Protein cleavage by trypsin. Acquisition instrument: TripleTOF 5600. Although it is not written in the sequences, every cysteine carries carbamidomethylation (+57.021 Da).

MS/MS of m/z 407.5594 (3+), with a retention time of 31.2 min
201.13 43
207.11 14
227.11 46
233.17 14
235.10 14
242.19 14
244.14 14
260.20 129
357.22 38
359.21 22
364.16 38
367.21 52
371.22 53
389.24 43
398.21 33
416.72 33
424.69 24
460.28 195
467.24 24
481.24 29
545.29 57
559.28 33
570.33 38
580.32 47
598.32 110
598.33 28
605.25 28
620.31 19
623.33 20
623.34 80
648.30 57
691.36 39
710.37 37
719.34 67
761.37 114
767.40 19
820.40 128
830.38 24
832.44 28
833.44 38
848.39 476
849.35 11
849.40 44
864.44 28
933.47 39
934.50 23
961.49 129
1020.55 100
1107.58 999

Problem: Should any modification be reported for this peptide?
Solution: Negative.

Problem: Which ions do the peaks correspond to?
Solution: y2 +IK (260.20) | y3 +E (389.24) | y4 +A (460.28) | y5 +Y (623.34) | y6 +S (710.37) | y7 +G (767.40) | y8 +P (864.44) | y9 +R (1020.55) | y10 +S (1107.58) | b6 (598.33) | b8 +YA (832.44) | b8++ (416.72) | b9 +E (961.49) | b9++ (481.24) | y2-H2O (242.19) | y10-H2O++ (545.29) | b6-H2O (580.32) | a9 (933.47) | internal SR (244.14)

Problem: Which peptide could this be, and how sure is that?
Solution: LSRPGSYAEIK (99%)

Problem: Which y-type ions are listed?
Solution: y2, y3, y4, y5, y6, y7, y8, y9 and y10.

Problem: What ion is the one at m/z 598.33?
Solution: The signal at m/z 598.33 corresponds to b6, namely the first 6 residues (LSRPGS), charge 1+.